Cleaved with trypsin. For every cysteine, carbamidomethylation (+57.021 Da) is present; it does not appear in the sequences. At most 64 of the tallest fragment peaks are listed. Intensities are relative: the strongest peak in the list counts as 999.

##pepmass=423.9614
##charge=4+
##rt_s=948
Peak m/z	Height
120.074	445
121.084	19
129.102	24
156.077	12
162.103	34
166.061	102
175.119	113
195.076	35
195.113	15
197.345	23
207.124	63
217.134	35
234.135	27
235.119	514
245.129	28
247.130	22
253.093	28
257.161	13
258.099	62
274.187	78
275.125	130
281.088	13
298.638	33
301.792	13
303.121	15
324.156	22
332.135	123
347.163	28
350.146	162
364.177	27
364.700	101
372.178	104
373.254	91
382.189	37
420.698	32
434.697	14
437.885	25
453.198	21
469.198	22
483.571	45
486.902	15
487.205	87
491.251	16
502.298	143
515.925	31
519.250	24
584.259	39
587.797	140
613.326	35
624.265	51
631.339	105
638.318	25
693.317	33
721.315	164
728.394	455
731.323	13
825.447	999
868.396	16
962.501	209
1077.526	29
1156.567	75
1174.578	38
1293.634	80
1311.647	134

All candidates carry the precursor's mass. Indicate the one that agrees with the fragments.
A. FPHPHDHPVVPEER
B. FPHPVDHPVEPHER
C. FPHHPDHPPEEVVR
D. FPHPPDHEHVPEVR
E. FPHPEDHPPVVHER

FPHHPDHPPEEVVR (C). Number of matched b and y ions: 15 for A, 7 for B, 22 for C, 8 for D and 7 for E.

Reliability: confident
Annotation: 175.119 is y1, 195.113 is internal-PP, 207.124 is internal-PH-CO, 217.134 is a2, 235.119 is internal-PH, 245.129 is b2, 247.130 is internal-HH-CO, 253.093 is internal-DH, 257.161 is y2-NH3, 274.187 is y2, 275.125 is internal-HH, 324.156 is internal-PPE, 350.146 is internal-HPD, 364.177 is b3-H2O, 364.700 is y6²⁺, 372.178 is internal-PHH, 373.254 is y3, 382.189 is b3, 434.697 is b7²⁺, 437.885 is y11³⁺, 453.198 is internal-PPEE, 483.571 is y12³⁺, 487.205 is internal-HHPD, 491.251 is a4, 502.298 is y4, 515.925 is y13³⁺, 519.250 is b4, 584.259 is internal-PHHPD, 587.797 is y10²⁺, 613.326 is y5-H2O, 631.339 is y5, 721.315 is internal-PHHPDH, 728.394 is y6, 731.323 is b6, 825.447 is y7, 868.396 is b7, 962.501 is y8, 1077.526 is y9, 1156.567 is y10-H2O, 1174.578 is y10, 1293.634 is y11-H2O, 1311.647 is y11